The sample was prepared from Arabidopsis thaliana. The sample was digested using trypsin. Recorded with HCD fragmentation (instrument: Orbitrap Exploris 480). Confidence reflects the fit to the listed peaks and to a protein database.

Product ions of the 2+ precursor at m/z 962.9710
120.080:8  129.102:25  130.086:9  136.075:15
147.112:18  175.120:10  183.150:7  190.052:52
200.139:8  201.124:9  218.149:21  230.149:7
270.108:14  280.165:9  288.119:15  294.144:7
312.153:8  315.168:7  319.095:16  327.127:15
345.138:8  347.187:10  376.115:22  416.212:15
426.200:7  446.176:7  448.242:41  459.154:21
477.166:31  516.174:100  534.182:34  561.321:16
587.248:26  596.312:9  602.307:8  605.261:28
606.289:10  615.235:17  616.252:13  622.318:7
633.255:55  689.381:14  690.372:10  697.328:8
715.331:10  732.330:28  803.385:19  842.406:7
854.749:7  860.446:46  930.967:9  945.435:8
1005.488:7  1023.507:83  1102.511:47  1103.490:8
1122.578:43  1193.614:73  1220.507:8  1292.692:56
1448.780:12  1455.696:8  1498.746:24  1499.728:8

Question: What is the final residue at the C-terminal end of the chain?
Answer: Lysine, K.

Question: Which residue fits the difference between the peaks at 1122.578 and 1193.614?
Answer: Measured gap 71.036 versus residue mass 71.037: a match to alanine (A).

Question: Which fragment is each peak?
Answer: y1-H2O 129.102 | y1-NH3 130.086 | Y immonium 136.075 | y1 147.112 | b1 190.052 | y2-H2O 200.139 | y2-NH3 201.124 | y2 218.149 | EGT-H2O internal 270.108 | EGT internal 288.119 | GTGV internal 315.168 | b2 319.095 | EGTG internal 345.138 | y3 347.187 | b3 376.115 | y4 448.242 | b4-H2O 459.154 | b4 477.166 | b5-H2O 516.174 | b5 534.182 | y5 561.321 | a6 605.261 | b6-H2O 615.235 | b6 633.255 | y7 689.381 | b7 732.330 | y9 860.446 | prec-CH4SO^2 930.967 | y10-H2O 1005.488 | y10 1023.507 | y11 1122.578 | y12 1193.614 | y13 1292.692 | y15 1448.780

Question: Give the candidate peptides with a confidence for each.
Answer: [Acetyl]-M[Oxidation]EGTGVVAVYGNGAITEAK
How sure: high, 99%